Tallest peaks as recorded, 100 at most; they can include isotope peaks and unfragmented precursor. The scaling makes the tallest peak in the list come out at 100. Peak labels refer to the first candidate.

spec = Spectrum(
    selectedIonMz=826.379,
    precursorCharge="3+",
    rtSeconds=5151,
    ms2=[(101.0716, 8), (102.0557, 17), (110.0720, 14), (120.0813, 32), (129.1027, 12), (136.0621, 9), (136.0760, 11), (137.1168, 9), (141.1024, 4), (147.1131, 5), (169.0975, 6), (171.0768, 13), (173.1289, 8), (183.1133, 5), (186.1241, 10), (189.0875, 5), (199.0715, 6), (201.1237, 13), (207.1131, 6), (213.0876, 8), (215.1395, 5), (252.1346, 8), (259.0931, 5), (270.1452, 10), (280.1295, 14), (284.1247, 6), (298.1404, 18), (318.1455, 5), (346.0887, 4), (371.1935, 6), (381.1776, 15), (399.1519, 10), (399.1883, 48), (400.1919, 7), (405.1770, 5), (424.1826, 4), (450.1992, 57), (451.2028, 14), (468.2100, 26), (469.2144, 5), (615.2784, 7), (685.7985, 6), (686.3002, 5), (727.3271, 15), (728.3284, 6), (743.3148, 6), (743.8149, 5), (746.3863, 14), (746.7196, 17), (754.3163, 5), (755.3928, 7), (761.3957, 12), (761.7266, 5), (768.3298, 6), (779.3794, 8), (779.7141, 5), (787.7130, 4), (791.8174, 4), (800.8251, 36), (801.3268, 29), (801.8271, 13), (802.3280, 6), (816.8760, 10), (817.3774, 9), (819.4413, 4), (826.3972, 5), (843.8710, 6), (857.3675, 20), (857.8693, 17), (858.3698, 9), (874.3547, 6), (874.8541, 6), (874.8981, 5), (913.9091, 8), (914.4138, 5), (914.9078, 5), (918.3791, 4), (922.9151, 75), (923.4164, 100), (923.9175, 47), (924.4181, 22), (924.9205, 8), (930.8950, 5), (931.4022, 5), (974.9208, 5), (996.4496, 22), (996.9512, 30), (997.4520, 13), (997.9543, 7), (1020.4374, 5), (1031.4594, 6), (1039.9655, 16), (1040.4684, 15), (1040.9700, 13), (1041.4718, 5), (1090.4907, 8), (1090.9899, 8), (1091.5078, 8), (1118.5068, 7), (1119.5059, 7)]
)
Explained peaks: 923.4164 -> y16 2+ 13C, 922.9151 -> y16 2+, 399.1883 -> b4, 923.9175 -> y16 2+ 13C2, 120.0813 -> immonium F, 996.9512 -> y17 2+ 13C, 468.2100 -> b5-H2O, 924.4181 -> y16 2+ 13C3, 996.4496 -> y17 2+, 298.1404 -> b3, 1039.9655 -> y18 2+, 727.3271 -> y6, 381.1776 -> b4-H2O, 1040.4684 -> y18 2+ 13C, 280.1295 -> b3-H2O, 110.0720 -> immonium H, 1040.9700 -> y18 2+ 13C2, 171.0768 -> a2, 997.4520 -> y17 2+ 13C2, 816.8760 -> y14 2+, 270.1452 -> a3, 399.1519 -> PDAD internal, 817.3774 -> y14 2+ 13C, 913.9091 -> y16-H2O 2+, 1090.9899 -> y19 2+ 13C, 1091.5078 -> y9, 1090.4907 -> y19 2+, 101.0716 -> immonium Q, 400.1919 -> b4 13C, 615.2784 -> b6-H2O, 997.9543 -> y17 2+ 13C3, 284.1247 -> PDA internal, 371.1935 -> a4, 199.0715 -> b2, 1031.4594 -> y18-NH3 2+, 728.3284 -> y6 13C, 469.2144 -> b5-H2O 13C, 1041.4718 -> y18 2+ 13C3, 914.4138 -> y16-H2O 2+ 13C, 914.9078 -> y16-H2O 2+ 13C2, 405.1770 -> ADAF internal, 346.0887 -> DDD internal
ID: [-17.0265]-QSVTSFPDADAFHHQVHDDDLL
Estimated confidence: 99%
Other contenders: none
Bonds covered: 8 of 21
From protein: Emerin (EMD, P50402)

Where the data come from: The sample under study is from Homo sapiens. These are HCD spectra.